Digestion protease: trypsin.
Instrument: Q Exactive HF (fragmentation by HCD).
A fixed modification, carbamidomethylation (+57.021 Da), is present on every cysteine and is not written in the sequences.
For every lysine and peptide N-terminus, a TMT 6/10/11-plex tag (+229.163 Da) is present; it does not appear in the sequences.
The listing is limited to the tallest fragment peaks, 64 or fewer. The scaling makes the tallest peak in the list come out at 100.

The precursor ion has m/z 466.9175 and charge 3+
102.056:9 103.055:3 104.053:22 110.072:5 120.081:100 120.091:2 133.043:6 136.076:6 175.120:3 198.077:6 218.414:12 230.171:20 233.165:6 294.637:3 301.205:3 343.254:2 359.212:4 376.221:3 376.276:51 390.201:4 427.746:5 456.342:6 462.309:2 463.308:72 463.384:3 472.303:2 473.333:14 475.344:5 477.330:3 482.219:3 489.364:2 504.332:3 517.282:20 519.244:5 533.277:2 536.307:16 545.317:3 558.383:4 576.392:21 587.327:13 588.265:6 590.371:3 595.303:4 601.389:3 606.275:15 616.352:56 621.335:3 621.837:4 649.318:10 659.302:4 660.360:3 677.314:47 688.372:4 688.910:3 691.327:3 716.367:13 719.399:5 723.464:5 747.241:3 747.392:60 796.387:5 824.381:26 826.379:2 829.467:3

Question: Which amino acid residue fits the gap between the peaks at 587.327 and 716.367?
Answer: The match is glutamate (E): gap 129.040, residue mass 129.043.

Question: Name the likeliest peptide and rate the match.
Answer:
#1 EIDEFCK | almost certain, 98%

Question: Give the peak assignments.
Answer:
* 102.056 = imm(E)
* 120.081 = imm(F)
* 133.043 = imm(C(cam))
* 230.171 = intact tag
* 359.212 = b1
* 376.276 = y1
* 472.303 = b2
* 536.307 = y2
* 587.327 = b3
* 688.372 = a4
* 716.367 = b4

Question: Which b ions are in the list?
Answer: b1, b2, b3 and b4.

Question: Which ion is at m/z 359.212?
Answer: mz=359.212; ion=b1; description=the first residue (E), charge 1+

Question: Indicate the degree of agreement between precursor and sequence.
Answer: The computed m/z is 466.9162; the error is therefore +2.9 ppm.

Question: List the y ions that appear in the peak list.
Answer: y1 and y2.